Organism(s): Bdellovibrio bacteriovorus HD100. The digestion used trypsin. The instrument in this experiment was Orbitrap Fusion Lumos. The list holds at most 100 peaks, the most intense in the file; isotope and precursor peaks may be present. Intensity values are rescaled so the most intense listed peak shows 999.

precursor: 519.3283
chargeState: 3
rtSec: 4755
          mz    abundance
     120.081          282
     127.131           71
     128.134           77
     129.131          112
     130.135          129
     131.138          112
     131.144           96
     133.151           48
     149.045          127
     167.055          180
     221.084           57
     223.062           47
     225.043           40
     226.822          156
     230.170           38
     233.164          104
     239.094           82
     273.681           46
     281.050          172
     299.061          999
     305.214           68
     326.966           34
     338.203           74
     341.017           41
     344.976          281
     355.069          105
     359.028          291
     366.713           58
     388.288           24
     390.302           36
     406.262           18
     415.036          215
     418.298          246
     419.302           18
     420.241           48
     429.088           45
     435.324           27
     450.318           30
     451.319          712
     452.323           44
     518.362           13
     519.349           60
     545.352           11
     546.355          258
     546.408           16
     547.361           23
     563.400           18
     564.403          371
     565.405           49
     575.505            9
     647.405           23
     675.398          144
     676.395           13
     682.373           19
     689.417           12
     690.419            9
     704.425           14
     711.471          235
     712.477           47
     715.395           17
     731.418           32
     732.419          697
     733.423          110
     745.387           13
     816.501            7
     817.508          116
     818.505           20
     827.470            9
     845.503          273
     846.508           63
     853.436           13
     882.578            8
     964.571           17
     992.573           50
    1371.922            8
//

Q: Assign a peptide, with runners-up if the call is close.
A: (tmtpro)-LQEGIFLK(tmtpro)
Confidence: 99%

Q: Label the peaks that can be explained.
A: {"451.319": "y1", "732.419": "b4", "564.403": "y2", "120.081": "immonium F", "845.503": "b5", "546.355": "b2", "418.298": "b1", "711.471": "y3", "675.398": "b3", "130.135": "reporter", "817.508": "a5", "131.138": "reporter", "129.131": "reporter", "733.423": "b4 M+1", "131.144": "reporter", "128.134": "reporter", "127.131": "reporter", "305.214": "tag ion", "846.508": "b5 M+1", "992.573": "b6", "565.405": "y2 M+1", "133.151": "reporter", "712.477": "y3 M+1", "452.323": "y1 M+1", "390.302": "a1", "647.405": "a3", "547.361": "b2 M+1", "818.505": "a5 M+1", "419.302": "b1 M+1", "964.571": "a6", "715.395": "b4-17", "704.425": "a4", "676.395": "b3 M+1"}

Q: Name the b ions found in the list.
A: b1, b2, b3, b4, b5 and b6.

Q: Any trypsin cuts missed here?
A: There are none.

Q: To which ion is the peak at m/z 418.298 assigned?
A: The signal at m/z 418.298 corresponds to b1, namely the first residue (L), charge 1+.